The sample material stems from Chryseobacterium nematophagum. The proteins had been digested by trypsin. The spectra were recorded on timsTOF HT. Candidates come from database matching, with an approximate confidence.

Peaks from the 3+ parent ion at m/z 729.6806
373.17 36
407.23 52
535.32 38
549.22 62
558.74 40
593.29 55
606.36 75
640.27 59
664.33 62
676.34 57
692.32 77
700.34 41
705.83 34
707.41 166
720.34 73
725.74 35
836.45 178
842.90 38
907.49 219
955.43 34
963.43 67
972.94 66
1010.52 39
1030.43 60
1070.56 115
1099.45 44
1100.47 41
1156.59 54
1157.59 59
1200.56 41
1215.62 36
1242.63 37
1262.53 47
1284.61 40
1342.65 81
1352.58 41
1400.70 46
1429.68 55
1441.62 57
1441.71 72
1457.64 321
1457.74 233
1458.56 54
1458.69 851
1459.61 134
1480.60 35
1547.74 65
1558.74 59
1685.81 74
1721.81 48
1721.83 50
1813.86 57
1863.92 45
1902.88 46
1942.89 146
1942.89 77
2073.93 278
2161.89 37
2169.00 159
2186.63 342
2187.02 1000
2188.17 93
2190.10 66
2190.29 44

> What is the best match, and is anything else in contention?
LMEEHFNESYAETAKYPK
Confidence in the match: 99%

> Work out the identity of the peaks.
[(2187.02, "precursor"), (2073.93, "y17"), (907.49, "y8"), (836.45, "y7"), (707.41, "y6"), (1942.89, "y16"), (1070.56, "y9"), (606.36, "y5"), (963.43, "b16-H2O^2+"), (1547.74, "y13"), (1030.43, "b8"), (1157.59, "y10"), (640.27, "b5"), (1813.86, "y15"), (407.23, "y3"), (1262.53, "b10-H2O"), (1099.45, "b9-H2O"), (535.32, "y4"), (842.90, "y14^2+"), (373.17, "internal AETA"), (1480.60, "b12")]

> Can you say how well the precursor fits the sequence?
The m/z calculates to 729.6736, so the error is +9.6 ppm.